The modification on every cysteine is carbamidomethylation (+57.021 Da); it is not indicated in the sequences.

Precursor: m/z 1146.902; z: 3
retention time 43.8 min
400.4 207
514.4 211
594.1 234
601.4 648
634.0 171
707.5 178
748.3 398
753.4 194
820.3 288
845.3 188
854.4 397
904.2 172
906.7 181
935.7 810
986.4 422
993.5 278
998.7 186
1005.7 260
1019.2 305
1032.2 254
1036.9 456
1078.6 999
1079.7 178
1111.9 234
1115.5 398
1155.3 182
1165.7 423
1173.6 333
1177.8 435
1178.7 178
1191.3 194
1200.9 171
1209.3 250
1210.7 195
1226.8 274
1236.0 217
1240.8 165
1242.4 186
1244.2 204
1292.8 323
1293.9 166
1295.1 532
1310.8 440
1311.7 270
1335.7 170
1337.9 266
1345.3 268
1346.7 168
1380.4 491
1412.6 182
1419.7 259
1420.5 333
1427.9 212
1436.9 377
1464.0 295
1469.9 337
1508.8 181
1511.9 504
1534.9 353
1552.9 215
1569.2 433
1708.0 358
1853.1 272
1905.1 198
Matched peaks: {"y3": 400.4, "y4": 514.4, "y5": 601.4, "y6": 748.3, "y10": 1078.6, "y11": 1177.8, "y17++": 935.7, "y18++": 986.4, "y19++": 1036.9, "b32++": 1569.2, "b14-H2O": 1292.8, "b17-NH3": 1552.9, "b19-H2O++": 906.7, "b25-H2O++": 1200.9, "y24++ or b26-H2O++": 1244.2, "b14 or b27++": 1310.8, "b29++ or y13-H2O": 1419.7, "y10 M+1": 1079.7, "y11 M+1": 1178.7, "b14-H2O M+1": 1293.9}
What it could be:
1. ANDPVALAVTASSLGTTYPDGLFVGSDAFSNPQR [90%]
Measured neutral mass: 3437.684 Da; Order not shown by the fragments: A1-G15, Y18-F23, G25-A28, Q33-R34

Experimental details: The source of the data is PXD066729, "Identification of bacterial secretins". The study identifies the proteins forming slime-secreting nozzle structures in gliding myxobacteria and cyanobacteria. Nozzle-enriched fractions from cell envelopes of Myxococcus xanthus and several filamentous cyanobacteria were purified by density gradients and analysed by mass spectrometry to identify PilQ/GspD family secretins. Recorded for this sample: organism: Microcoleus autumnalis (Phormidium autumnale); material: cell envelope. Proteins were cut into peptides with trypsin. Mass spectrometer LTQ Orbitrap Elite, fragmentation CID. Low-resolution MS/MS; allow 0.5 m/z on fragment masses.